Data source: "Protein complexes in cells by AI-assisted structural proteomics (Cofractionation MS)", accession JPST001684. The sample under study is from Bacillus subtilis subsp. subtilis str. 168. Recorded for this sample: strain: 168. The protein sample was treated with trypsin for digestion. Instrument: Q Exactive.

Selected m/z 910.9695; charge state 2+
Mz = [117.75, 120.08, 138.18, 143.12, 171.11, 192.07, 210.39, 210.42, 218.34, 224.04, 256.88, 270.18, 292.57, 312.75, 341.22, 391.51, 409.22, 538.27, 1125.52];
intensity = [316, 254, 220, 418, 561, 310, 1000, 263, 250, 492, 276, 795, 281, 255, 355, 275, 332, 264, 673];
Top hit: GIVAQNLTNMQIESFR
Probability correct: 90%
Modifications: none
Formula: C78H129N23O25S
Calculated monoisotopic mass: 1819.9251 Da
Error: -0.3 ppm
Share of listed intensity explained: 48%
Backbone bonds with an ion: 6 of 15
Taxon: Bacillus subtilis
Precursor neutral mass: 1819.924 Da
Annotated peaks: {"409.22": "y3", "538.27": "y4", "1125.52": "y9", "171.11": "b2", "270.18": "b3", "341.22": "b4", "143.12": "a2", "120.08": "Imm-F"}